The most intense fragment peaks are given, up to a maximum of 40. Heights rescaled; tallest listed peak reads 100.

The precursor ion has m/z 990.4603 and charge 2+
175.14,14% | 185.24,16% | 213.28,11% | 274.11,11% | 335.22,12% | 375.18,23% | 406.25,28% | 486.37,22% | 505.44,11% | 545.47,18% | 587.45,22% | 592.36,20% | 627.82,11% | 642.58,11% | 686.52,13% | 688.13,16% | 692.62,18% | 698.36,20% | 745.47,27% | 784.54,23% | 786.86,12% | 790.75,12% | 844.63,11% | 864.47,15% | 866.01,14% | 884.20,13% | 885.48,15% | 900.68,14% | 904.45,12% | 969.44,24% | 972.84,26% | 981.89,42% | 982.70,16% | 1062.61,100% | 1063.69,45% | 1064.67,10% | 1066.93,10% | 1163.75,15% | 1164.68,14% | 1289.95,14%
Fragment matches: [(175.14, "y1"), (185.24, "a2"), (213.28, "b2"), (335.22, "y2"), (406.25, "y3"), (486.37, "b5"), (587.45, "b6"), (592.36, "y4"), (698.36, "b7-H2O"), (981.89, "prec-H2O²⁺"), (1062.61, "y10"), (1063.69, "y10 M+1"), (1163.75, "y11")]
Call: VLTGDTETTPSGGATWAC[+57.0215]R - 99%
Modifications: carbamidomethylation on C18; Chemical formula: C82H130N24O31S; Calculated mass: 1978.9055 Da; Matched intensity: 47%; Backbone bonds with an ion: 9 of 18; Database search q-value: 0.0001; Observed mass: 1978.906 Da

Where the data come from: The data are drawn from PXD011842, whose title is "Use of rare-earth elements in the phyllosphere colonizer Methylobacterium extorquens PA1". The biological source of the sample is Methylorubrum extorquens PA1. Proteins were cut into peptides with trypsin. Run on Orbitrap Fusion, fragmented with HCD. MS2 resolution: low (0.5 m/z tolerance).